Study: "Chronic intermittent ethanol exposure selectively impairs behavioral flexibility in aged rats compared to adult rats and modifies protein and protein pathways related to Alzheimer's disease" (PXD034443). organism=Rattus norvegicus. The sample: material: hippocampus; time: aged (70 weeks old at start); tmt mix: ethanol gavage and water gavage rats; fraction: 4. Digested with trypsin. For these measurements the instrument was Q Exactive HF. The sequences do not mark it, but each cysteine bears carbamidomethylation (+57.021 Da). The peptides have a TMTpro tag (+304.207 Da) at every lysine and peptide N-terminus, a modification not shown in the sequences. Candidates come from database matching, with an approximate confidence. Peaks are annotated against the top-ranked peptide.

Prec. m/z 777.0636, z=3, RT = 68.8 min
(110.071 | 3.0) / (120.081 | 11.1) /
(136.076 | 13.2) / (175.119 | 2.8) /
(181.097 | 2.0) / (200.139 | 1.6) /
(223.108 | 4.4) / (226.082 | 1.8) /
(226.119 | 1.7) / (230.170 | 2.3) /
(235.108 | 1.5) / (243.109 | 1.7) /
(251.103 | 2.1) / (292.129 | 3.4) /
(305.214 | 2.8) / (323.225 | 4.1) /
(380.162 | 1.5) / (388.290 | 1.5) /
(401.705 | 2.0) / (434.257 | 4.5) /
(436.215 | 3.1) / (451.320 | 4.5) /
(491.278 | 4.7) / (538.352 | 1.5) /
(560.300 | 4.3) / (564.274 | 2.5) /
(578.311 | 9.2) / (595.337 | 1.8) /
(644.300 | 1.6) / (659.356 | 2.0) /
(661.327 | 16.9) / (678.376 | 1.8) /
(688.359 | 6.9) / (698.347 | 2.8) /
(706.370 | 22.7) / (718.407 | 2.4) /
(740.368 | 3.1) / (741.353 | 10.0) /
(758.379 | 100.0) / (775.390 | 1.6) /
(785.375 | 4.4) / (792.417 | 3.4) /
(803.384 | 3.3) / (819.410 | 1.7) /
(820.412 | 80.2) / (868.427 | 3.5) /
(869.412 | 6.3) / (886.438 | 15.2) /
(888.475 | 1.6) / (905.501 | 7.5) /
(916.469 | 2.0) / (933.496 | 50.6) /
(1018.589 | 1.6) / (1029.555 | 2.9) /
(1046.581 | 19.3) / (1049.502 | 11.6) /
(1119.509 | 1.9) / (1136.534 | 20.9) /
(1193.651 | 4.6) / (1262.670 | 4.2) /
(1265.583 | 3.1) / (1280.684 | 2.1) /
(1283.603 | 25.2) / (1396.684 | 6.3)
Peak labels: 120.081: Imm-F | 136.076: Imm-Y | 175.119: y(1) | 223.108: int(SY-CO) | 226.119: int(QP) | 235.108: int(FS) | 243.109: int(QN) | 251.103: int(SY) | 292.129: int(YQ) | 305.214: cleaved tag | 434.257: b(1) | 436.215: y(4) | 491.278: b(2) | 560.300: b(3)-H2O | 564.274: y(5) | 578.311: b(3) | 644.300: y(6)-NH3 | 661.327: y(6) | 678.376: a(4) | 688.359: b(4)-H2O | 706.370: b(4) | 740.368: y(7)-H2O | 741.353: y(7)-NH3 | 758.379: y(7) | 792.417: a(5) | 803.384: b(5)-NH3 | 820.412: b(5) | 868.427: y(8)-H2O | 869.412: y(8)-NH3 | 886.438: y(8) | 905.501: a(6) | 916.469: b(6)-NH3 | 933.496: b(6) | 1018.589: a(7) | 1029.555: b(7)-NH3 | 1046.581: b(7) | 1049.502: y(9) | 1119.509: y(10)-NH3 | 1136.534: y(10) | 1193.651: b(8) | 1262.670: b(9)-H2O | 1265.583: y(11)-H2O | 1280.684: b(9) | 1283.603: y(11) | 1396.684: y(12)
Hits:
#1 EGSQNLLFSYQPPQSSSR - almost certain, 99%
Elemental formula: C95[13C]7H158N26[15N]2O34
Theoretical neutral mass: 2328.1671 Da
Precursor mass error: +0.8 ppm
Intensity explained: 92%
Protein match: Roundabout homolog 1 (Robo1, O55005)
Position in protein: 387-404
Protein's organism: Rattus norvegicus
Observed mass: 2328.169 Da
Residues whose order the peaks leave open: none